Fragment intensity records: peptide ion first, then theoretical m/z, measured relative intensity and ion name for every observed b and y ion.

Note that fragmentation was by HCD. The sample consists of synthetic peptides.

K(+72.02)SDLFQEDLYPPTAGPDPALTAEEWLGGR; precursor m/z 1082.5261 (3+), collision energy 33
175.1190	2	y1
232.1404	2	y2
288.1554	2	b2
289.1619	8	y3
396.2003	1	b6^2
402.2459	4	y4
403.1823	8	b3
459.2274	1	y8^2
516.2664	5	b4
588.3253	8	y5
650.3383	6	y12^2
656.3088	1	b10^2
663.3348	4	b5
717.3679	7	y6
756.3781	2	y14^2
784.8888	2	y15^2
791.3934	3	b6
820.4073	1	y16^2
846.4105	7	y7
870.9312	1	y17^2
917.4476	13	y8
919.4576	7	y18^2
920.4360	3	b7
967.9839	100	y19^2
1018.4952	26	y9
1035.4629	7	b8
1049.5156	1	y20^2
1131.5793	11	y10
1148.5470	5	b9
1200.5839	1	b22^2
1202.6165	5	y11
1299.6692	65	y12
1311.6104	5	b10
1329.6265	1	b24^2
1414.6962	3	y13
1511.7489	11	y14
1568.7704	14	y15
1639.8075	4	y16
1740.8551	2	y17
1837.9080	3	y18
1934.9607	2	y19

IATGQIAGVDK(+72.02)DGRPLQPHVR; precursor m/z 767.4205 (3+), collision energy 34
175.1190	25	y1
185.1284	20	b2
274.1874	2	y2
286.1761	5	b3
471.2562	8	b5
508.2990	7	y4
530.3121	31	y9^2
687.8837	26	y11^2
745.3972	9	y12^2
794.9313	9	y13^2
823.4421	55	y14^2
846.4944	14	y7
858.9606	100	y15^2
915.5027	47	y16^2
979.5320	10	y17^2
1008.0427	26	y18^2
1058.5665	29	y19^2
1094.0851	11	y20^2

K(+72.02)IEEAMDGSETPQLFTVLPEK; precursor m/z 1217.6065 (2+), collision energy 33
147.1128	16	y1
276.1554	6	y2
314.2074	47	b2
373.2082	100	y3
443.2500	35	b3
486.2922	46	y4
572.2926	21	b4
585.3607	8	y5
643.3297	19	b5
686.4083	25	y6
774.3702	4	b6
833.4767	14	y7
889.3972	6	b7
946.4186	3	b8
946.5608	10	y8
1033.4507	4	b9
1162.4933	5	b10
1171.6721	43	y10
1263.5409	3	b11
1272.7198	18	y11
1401.7625	14	y12
1488.7944	6	y13
1545.8159	19	y14
1660.8429	13	y15
1791.8833	9	y16
1862.9204	8	y17
1991.9630	5	y18

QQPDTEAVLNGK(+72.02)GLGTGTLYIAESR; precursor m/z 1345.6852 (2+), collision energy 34
175.1190	62	y1
257.1244	26	b2
262.1510	52	y2
391.1936	17	y3
462.2307	67	y4
575.3148	32	y5
738.3781	47	y6
851.4622	24	y7
869.4000	20	b8
1009.5313	32	y9
1167.6005	65	y11
1337.7059	100	y13
1594.8435	48	y15
1708.8865	32	y16

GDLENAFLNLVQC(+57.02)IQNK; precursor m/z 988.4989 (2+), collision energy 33
147.1128	12	y1
173.0557	3	b2
261.1557	49	y2
286.1397	33	b3
389.2143	48	y3
415.1823	14	b4
502.2984	37	y4
529.2253	6	b5
600.2624	35	b6
615.3372	1	y10^2
662.3290	84	y5
747.3308	14	b7
790.3876	85	y6
860.4149	8	b8
889.4560	78	y7
974.4578	5	b9
1002.5401	45	y8
1087.5419	9	b10
1116.5830	100	y9
1186.6102	3	b11
1229.6671	78	y10
1376.7355	62	y11
1447.7726	23	y12
1561.8156	13	y13
1690.8582	2	y14